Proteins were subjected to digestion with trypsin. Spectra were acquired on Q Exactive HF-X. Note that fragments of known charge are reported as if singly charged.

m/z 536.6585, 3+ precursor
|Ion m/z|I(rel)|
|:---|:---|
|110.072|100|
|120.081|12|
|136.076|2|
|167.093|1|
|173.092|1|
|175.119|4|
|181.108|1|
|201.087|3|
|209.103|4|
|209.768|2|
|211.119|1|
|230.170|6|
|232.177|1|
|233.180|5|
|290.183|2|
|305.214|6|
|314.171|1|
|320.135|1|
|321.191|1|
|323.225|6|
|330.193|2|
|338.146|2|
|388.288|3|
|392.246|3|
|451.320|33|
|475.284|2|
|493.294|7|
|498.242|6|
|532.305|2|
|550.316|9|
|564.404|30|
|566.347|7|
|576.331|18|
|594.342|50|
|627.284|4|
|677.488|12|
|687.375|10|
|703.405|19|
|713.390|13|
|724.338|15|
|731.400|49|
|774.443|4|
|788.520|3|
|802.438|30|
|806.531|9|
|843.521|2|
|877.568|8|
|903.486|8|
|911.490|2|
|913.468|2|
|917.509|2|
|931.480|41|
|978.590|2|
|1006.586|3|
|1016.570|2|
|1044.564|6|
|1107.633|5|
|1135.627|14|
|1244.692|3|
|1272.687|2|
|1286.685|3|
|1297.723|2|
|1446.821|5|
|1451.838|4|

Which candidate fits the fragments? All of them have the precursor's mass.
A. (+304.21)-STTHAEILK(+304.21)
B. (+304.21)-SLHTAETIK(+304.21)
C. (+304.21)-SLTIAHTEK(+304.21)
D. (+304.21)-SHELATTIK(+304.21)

(+304.21)-STTHAEILK(+304.21), candidate A. Matched b and y ion counts: 12 for A, 4 for B, 2 for C and 4 for D.

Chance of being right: 99%
Explained peaks:
451.320	y1
564.404	y2
677.488	y3
806.531	y4
877.568	y5
392.246	b1
493.294	b2
594.342	b3
731.400	b4
802.438	b5
931.480	b6
1044.564	b7
788.520	y4-H2O
475.284	b2-H2O
576.331	b3-H2O
713.390	b4-H2O
913.468	b6-H2O
566.347	a3
703.405	a4
774.443	a5
903.486	a6
1016.570	a7
173.092	int AE-CO
181.108	int HA-CO
201.087	int AE
209.103	int HA
314.171	int AEI
320.135	int HAE-H2O
338.146	int HAE
110.072	imm H
305.214	cleaved tag